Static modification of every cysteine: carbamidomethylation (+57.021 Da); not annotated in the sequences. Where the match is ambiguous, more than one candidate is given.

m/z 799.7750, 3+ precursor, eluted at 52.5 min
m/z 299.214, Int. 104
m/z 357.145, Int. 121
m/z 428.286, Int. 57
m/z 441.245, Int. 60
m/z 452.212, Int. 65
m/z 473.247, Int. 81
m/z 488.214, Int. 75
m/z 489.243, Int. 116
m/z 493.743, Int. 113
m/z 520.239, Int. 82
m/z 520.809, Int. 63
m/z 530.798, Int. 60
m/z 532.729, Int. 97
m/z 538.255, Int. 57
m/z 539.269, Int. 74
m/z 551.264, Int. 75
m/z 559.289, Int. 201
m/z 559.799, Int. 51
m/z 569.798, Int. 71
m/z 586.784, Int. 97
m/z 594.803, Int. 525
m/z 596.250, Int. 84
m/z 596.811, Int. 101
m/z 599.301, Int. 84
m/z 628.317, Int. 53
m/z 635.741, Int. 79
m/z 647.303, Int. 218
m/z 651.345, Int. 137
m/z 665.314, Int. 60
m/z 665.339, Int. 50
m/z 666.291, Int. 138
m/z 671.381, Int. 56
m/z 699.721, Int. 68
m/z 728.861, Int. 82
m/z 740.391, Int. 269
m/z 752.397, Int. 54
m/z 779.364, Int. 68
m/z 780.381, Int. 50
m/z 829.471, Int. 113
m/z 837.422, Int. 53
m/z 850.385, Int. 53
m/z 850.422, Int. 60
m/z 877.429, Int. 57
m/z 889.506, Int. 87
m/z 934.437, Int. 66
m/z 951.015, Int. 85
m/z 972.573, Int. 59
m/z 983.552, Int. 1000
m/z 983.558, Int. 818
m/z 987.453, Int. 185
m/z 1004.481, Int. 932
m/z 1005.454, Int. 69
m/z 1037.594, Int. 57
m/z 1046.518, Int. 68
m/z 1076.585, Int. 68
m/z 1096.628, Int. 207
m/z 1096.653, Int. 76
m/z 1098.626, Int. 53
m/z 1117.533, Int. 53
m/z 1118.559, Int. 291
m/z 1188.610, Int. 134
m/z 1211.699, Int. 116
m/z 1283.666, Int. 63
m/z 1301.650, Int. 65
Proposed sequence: QPIPNDPGNALALLPGSNLSLAPK
Probability: 90%
Error: -1.3 ppm | Share of listed intensity explained: 34% | Source protein: TonB-dependent receptor (CCNA_03444, A0A0H3CDA5) | Position in protein: 689-712 | Stretches of unproven order: Q1-D6, P7-A10, L11-A12, P15-G16, S17-S20, L21-K24
Peaks accounted for: y10 (983.552), b10 (1004.481), b6-H2O (647.303), y11 (1096.628), b10-NH3 (987.453), b12 (1188.610), y8 (829.471), b13-H2O (1283.666), b6 (665.314), y4 (428.286)

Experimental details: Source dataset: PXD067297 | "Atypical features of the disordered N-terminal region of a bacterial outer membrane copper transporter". The sample analysed here came from Caulobacter vibrioides NA1000. Conditions of this sample: strain: NA1000; medium: PYE. The sample was digested using trypsin. Mass spectrometer used: timsTOF Pro.